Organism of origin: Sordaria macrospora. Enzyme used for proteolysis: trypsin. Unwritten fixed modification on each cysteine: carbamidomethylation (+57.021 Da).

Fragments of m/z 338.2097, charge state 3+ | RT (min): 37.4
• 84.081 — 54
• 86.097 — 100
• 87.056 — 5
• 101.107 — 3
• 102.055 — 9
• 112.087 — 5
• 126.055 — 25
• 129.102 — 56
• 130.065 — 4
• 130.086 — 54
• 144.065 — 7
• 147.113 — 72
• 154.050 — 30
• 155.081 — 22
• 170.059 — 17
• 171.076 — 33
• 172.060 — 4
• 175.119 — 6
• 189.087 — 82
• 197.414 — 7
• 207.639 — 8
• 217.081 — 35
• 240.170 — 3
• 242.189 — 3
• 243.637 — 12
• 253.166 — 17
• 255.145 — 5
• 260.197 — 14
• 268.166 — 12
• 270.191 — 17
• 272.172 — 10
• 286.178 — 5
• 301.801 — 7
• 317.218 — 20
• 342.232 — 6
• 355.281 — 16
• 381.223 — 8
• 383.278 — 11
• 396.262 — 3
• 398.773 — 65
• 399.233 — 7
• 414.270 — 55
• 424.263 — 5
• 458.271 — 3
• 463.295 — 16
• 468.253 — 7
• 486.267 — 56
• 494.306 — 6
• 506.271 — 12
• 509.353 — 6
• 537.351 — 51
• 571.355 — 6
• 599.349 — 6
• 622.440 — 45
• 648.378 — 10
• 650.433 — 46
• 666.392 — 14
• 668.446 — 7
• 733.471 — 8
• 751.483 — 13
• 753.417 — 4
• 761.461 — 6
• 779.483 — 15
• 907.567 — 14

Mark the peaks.
ion	m/z
y1	147.113
y2	260.197
y3	317.218
y4	414.270
y4²⁺	207.639
y6²⁺	342.232
y7²⁺	398.773
y8²⁺	463.295
b2	217.081
b4	486.267
b4²⁺	243.637
b5	599.349
y1-H2O	129.102
y1-NH3	130.086
y4-H2O	396.262
y8-H2O	907.567
b4-H2O	468.253
a2	189.087
a4	458.271
a5	571.355
internal PG	155.081
internal IPG	268.166
internal LR	270.191
internal ELR-H2O	381.223
internal LRI	383.278
internal ELR	399.233
internal RIPG	424.263
Imm-K-NH3	84.081
Imm-L/I	86.097
Imm-K	101.107
Imm-E	102.055
Imm-R-NH3	112.087

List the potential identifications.
* SELRIPGLK (99%)

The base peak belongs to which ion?
That's Imm-L/I at m/z 86.097, in other words the immonium ion of leucine or isoleucine.

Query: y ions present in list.
y1, y2, y3, y4, y6, y7 and y8.

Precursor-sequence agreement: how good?
With a calculated m/z of 338.2098, the error comes to -0.4 ppm.

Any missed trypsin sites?
1 skipped, after R4.